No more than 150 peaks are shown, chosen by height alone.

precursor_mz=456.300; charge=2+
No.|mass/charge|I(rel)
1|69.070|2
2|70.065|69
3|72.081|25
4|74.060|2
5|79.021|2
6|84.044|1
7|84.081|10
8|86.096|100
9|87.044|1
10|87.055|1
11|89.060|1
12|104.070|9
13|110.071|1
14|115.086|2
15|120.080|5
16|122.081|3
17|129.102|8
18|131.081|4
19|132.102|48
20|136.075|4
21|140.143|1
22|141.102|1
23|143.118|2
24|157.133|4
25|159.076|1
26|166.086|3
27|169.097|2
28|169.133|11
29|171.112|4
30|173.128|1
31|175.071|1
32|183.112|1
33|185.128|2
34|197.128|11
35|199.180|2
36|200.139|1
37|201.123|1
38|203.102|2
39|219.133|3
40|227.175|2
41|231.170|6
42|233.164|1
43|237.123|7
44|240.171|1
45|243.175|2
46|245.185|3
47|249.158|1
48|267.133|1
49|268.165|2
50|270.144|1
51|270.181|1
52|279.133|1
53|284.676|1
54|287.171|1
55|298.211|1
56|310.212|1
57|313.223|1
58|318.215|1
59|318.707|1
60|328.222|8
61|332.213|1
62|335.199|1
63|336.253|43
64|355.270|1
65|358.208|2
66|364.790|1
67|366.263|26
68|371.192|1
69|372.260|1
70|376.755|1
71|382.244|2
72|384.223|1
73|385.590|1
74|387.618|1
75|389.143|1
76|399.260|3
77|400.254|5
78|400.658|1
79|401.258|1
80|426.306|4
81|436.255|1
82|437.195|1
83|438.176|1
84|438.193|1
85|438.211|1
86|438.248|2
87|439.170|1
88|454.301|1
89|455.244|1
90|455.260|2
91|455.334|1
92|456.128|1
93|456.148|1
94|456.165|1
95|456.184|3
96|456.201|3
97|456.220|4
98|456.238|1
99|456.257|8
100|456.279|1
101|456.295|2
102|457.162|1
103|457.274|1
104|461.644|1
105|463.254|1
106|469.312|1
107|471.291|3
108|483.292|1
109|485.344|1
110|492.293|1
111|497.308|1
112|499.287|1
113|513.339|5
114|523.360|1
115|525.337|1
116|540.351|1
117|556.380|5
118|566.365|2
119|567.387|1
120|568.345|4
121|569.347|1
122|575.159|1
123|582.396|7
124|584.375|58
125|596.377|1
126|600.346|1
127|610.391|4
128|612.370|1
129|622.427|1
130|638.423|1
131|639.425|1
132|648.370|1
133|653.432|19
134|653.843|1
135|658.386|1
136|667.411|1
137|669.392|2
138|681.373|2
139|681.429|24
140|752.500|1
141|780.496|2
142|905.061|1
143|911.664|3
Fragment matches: 132.102 y1+; 231.170 y2+; 328.222 y3+; 399.260 y4+; 159.076 b2+; 287.171 b3+; 400.254 b4+; 513.339 b5+; 584.375 b6+; 681.429 b7+; 780.496 b8+; 310.212 y3-H2O+; 270.144 b3-NH3+; 382.244 b4-H2O+; 566.365 b6-H2O+; 332.213 b7-H2O++; 131.081 a2+; 372.260 a4+; 485.344 a5+; 556.380 a6+; 653.432 a7+; 752.500 a8+; 141.102 int AP-CO; 157.133 int IA-CO; 169.097 int AP; 169.133 int PV-CO; 185.128 int IA; 197.128 int PV; 199.180 int LI-CO; 200.139 int AK; 227.175 int LI; 268.165 int APV; 298.211 int LIA; 313.223 int AKL; 355.270 int KLI; 426.306 int AKLI; 70.065 imm(P); 72.081 imm(V); 84.081 imm(K-NH3); 86.096 imm(L/I); 401.258 b4+ isotope
Proposed peptides:
#1 SAKLIAPVI (99%)
Monoisotopic mass: 910.5852 Da
Protein match: Intraflagellar transport protein 88 homolog (IFT88, Q13099)
Position in protein: 382-390
Taxon: Homo sapiens
Neutral mass: 910.585 Da
Order not shown by the fragments: S1-A2

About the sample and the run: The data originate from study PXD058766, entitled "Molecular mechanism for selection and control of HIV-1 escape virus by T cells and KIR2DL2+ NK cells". The study covers Homo sapiens and Human immunodeficiency virus 1. Experimental condition: strain: CD4.221-C*12:02; material: B lymphoblastoid cells; treatment: HIV-1 NL4-3 infection; genotype: virus wild type; time: 3 days post infection; extract: HLA class I peptides (W6/32 immunoprecipitation); fraction: odd fraction pool. No digest: the peptides were measured without adding a protease. Instrument: Q Exactive HF.